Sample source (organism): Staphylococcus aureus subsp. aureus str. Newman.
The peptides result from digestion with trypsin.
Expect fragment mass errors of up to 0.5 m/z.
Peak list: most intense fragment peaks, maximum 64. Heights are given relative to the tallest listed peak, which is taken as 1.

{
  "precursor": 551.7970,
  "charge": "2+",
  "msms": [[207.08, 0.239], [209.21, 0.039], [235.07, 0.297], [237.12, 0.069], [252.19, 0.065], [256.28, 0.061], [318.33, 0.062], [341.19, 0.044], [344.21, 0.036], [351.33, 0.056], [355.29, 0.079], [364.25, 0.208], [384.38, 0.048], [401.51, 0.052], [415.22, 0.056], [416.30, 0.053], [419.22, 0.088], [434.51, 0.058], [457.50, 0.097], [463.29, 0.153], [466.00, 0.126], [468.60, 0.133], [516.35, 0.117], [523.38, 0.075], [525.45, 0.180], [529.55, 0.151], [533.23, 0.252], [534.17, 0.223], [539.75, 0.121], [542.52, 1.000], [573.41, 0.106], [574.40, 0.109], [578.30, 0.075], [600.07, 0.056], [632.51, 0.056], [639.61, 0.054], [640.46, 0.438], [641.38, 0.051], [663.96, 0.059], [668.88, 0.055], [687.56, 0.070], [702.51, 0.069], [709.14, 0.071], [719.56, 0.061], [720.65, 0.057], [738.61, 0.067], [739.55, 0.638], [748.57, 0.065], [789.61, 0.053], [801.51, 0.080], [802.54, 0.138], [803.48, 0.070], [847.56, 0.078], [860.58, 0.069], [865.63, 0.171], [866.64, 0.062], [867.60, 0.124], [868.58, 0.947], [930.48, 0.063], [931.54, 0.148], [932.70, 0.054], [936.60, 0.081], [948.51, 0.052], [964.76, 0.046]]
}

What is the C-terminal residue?
K = lysine.

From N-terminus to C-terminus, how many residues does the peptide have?
10 residues.

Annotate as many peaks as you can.
256.28  y2 +TK[+8.0142]
355.29  y3 +V
468.60  y4 +L
525.45  y5 +G
640.46  y6 +D
739.55  y7 +V
868.58  y8 +E
516.35  y9 2+ +Y
235.07  b2 +AY
364.25  b3 +E
463.29  b4 +V
578.30  b5 +D
748.57  b7 +GL
847.56  b8 +V
948.51  b9 +T
930.48  b9-H2O
207.08  a2
542.52  precursor-H2O 2+
641.38  y6 iso1

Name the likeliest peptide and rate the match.
AYEVDGLVTK[+8.0142]
P(correct): 0.99
Other contenders: -

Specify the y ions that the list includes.
y2, y3, y4, y5, y6, y7, y8 and y9.